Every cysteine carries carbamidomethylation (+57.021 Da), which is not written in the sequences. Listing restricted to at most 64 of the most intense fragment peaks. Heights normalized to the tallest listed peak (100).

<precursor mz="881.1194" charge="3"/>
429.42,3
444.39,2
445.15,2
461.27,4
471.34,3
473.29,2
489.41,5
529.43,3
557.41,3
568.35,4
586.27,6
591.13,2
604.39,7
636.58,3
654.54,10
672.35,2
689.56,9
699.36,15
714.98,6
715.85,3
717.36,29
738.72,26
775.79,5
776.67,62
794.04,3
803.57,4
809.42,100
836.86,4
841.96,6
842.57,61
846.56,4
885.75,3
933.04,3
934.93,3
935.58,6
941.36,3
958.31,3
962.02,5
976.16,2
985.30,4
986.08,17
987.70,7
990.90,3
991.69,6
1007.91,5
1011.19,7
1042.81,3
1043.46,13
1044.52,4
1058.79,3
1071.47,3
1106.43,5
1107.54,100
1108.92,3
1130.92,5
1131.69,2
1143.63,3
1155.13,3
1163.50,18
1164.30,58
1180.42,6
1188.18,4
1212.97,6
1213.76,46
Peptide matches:
1) DSPGHVDFSSEVTAALRVTDGALVVV | very likely, 90%
Formula: C115H185N31O40; Monoisotopic mass: 2640.3395 Da; Mass error: -1.2 ppm; Explained intensity: 23%; Bonds covered: 5 of 25; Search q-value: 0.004; Protein: Elongation factor 2 (eft201, O14460); Location: 104-129; Residues the ladder does not order: D1-T19, G21-A22
Fragment annotation:
- y4, 429.42
- y6, 557.41
- y7, 672.35
- b20++, 1043.46
- b22+++, 738.72
- b23++, 1163.50
- b24+++, 809.42
- y7-H2O, 654.54

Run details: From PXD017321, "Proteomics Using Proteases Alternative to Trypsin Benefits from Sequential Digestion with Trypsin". This one is from Schizosaccharomyces pombe OY26. The sample: strain: oy26; material: whole cell lysate; extract: in-gel digest with AspN. Peptides were produced with Asp-N as the protease. Which instrument and fragmentation? LTQ Orbitrap Elite and CID. Expect fragment mass errors of up to 0.5 m/z.